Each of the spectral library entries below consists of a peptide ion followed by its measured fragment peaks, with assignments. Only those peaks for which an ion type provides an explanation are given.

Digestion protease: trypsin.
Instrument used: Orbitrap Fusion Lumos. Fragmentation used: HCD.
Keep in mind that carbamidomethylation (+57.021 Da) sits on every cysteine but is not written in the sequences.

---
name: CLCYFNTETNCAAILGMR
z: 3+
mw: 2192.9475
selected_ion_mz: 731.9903
MZ: [120.081, 133.043, 136.076, 175.119, 246.128, 274.123, 306.161, 363.182, 434.154, 476.266, 589.350, 597.218, 660.388, 744.286, 858.329, 891.456, 1005.498, 1106.546]
I: [44, 24, 24, 26, 62, 30, 12, 70, 36, 88, 64, 17, 100, 19, 15, 57, 39, 42]
annotation: ["immonium F", "a1", "immonium Y", "y1", "a2", "b2", "y2", "y3", "b3", "y4", "y5", "b4", "y6", "b5", "b6", "y8", "y9", "y10"]
P(correct): 99%

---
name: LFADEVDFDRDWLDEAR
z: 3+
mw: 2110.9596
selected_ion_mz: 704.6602
MZ: [120.081, 159.092, 175.119, 187.071, 201.124, 229.119, 233.165, 246.157, 261.160, 375.200, 429.198, 530.763, 661.812, 662.313, 719.323, 719.826, 768.859, 769.360, 789.392, 833.382, 890.894, 926.412, 999.948]
I: [44, 5, 8, 8, 33, 11, 56, 8, 21, 9, 4, 4, 8, 10, 5, 5, 8, 10, 5, 13, 24, 100, 28]
annotation: ["immonium F", "immonium W", "y1", "int. AD", "int. EV-CO", "int. EV", "a2", "y2", "b2", "y3", "int. LDEA", "y8++", "y10++", "y10++ iso1", "y11++", "y11++ iso1", "y12++", "y12++ iso1", "y6", "y13++", "y14++", "y15++", "y16++"]
P(correct): 99%

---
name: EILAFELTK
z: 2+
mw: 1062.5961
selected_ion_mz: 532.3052
MZ: [84.045, 84.081, 86.097, 102.055, 120.081, 129.103, 130.087, 147.113, 157.134, 185.129, 215.140, 225.124, 243.135, 248.161, 277.119, 338.209, 361.246, 409.246, 490.289, 637.357, 708.394, 821.478]
I: [6, 6, 100, 5, 26, 11, 5, 10, 11, 9, 63, 7, 15, 10, 4, 21, 8, 7, 12, 35, 43, 33]
annotation: ["immonium E-H2O", "immonium K-NH3", "immonium L/I", "a1", "immonium F", "y1-H2O", "y1-NH3", "y1", "int. LA-CO", "int. LA", "a2", "b2-H2O", "b2", "y2", "int. FE", "b3-H2O", "y3", "b4-H2O", "y4", "y5", "y6", "y7"]
P(correct): 99%